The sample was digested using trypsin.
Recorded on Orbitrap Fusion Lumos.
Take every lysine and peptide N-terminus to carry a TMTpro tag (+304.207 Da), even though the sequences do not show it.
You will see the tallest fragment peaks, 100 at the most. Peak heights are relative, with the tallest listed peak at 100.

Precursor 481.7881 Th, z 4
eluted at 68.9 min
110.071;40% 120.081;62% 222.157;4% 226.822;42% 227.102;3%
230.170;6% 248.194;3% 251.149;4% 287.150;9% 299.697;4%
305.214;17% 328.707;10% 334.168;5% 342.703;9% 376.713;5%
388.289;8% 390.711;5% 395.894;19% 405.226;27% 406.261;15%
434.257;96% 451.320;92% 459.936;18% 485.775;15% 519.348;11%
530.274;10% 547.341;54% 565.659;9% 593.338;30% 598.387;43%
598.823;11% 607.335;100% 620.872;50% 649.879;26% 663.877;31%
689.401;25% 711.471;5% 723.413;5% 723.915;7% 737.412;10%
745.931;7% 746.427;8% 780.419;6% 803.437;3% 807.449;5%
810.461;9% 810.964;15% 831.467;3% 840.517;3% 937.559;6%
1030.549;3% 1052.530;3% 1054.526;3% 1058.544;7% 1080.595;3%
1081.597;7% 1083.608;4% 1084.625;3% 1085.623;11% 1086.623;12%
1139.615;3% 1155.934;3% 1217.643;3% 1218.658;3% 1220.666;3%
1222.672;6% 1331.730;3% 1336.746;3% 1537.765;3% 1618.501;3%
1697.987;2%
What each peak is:
mz,ion
451.32,y(1) +K
598.39,y(2) +F
299.70,y(2)++
711.47,y(3) +L
840.52,y(4) +E
937.56,y(5) +P
620.87,y(7)++ +FR
689.40,y(8)++ +H
459.94,y(8)+++
434.26,b(1) +E
547.34,b(2) +I
342.70,b(3)++ +H
831.47,b(4) +F
1084.63,b(6) +RP
607.34,b(7)++ +E
405.23,b(7)+++
663.88,b(8)++ +L
737.41,b(9)++ +F
485.78,b(5)-NH3++
598.82,b(7)-NH3++
406.26,a(1)
519.35,a(2)
227.10,PE internal
251.15,IH internal
530.27,FRPE internal
110.07,immonium H
120.08,immonium F
305.21,intact tag
Leading candidate: EIHFRPELFK, almost certain
Calculated monoisotopic mass: 1923.1227 Da
Share of listed intensity explained: 70%